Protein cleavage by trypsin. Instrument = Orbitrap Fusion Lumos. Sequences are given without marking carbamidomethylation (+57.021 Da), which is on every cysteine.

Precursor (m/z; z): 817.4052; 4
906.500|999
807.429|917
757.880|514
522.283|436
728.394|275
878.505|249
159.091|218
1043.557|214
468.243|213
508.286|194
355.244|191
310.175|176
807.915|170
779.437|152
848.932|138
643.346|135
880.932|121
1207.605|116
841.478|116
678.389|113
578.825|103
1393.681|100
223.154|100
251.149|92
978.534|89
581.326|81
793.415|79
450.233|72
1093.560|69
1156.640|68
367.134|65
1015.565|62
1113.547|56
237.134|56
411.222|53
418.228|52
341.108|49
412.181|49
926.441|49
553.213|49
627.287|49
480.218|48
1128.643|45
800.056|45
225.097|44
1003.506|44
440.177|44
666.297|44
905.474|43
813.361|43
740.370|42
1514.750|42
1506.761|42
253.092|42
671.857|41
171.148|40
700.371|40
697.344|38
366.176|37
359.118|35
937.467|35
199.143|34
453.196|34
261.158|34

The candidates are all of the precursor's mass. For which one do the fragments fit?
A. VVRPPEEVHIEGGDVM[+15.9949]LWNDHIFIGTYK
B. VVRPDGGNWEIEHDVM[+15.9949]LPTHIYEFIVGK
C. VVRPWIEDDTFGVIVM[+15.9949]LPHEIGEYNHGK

The answer is A. Match counts for b and y ions: 28 for A, 2 for B and 7 for C.

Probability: 0.99
Interpreted peaks: Imm-W at 159.091; a2 at 171.148; b2 at 199.143; internal HI-28 at 223.154; internal DH-28 at 225.097; internal VH at 237.134; internal HI at 251.149; internal DH at 253.092; internal IF at 261.158; y2 at 310.175; b3 at 355.244; internal EGGD at 359.118; internal EVH at 366.176; internal NDH at 367.134; y3 at 411.222; y4-18 at 450.233; internal PPEE at 453.196; y4 at 468.243; internal NDHI at 480.218; b9(2+) at 522.283; internal WNDH at 553.213; b10(2+) at 578.825; y5 at 581.326; b11(2+) at 643.346; b12(2+) at 671.857; b6 at 678.389; y11(2+) at 697.344; b13(2+) at 700.371; y6 at 728.394; b14(2+) at 757.880; a7 at 779.437; b7 at 807.429; y7 at 841.478; a8 at 878.505; b16(2+) at 880.932; b8 at 906.500; b17(2+) at 937.467; y8 at 978.534; a9 at 1015.565; b9 at 1043.557; y9 at 1093.560; a10 at 1128.643; b10 at 1156.640; y10 at 1207.605; y11 at 1393.681; y12 at 1506.761; b14 at 1514.750